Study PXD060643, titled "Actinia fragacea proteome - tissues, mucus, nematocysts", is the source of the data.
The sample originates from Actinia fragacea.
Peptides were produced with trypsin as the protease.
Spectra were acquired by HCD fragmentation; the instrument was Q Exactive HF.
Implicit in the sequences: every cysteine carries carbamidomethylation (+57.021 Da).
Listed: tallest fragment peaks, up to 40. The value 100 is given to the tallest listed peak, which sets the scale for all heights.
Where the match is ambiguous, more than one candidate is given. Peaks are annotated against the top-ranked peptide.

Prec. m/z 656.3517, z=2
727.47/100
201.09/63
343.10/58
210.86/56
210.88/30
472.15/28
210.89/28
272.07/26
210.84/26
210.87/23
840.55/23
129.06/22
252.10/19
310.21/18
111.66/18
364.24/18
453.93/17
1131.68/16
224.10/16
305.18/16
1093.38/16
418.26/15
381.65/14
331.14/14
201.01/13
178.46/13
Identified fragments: 305.18 (y3 +SAK); 418.26 (y4 +L); 727.47 (y7 +PLV); 364.24 (y7^2); 840.55 (y8 +L); 272.07 (b2 +(pyro)-QC); 343.10 (b3 +A); 472.15 (b4 +E); 201.09 (internal-AE); 310.21 (internal-PLV)
Possible identities:
- (pyro)-QCAELPLVLSAK (confidence 99%)
Modifications: cyclisation to pyroglutamate on the N-terminus
Elemental formula: C58H98N14O18S
Calculated monoisotopic mass: 1310.6904 Da
Share of listed intensity explained: 52%
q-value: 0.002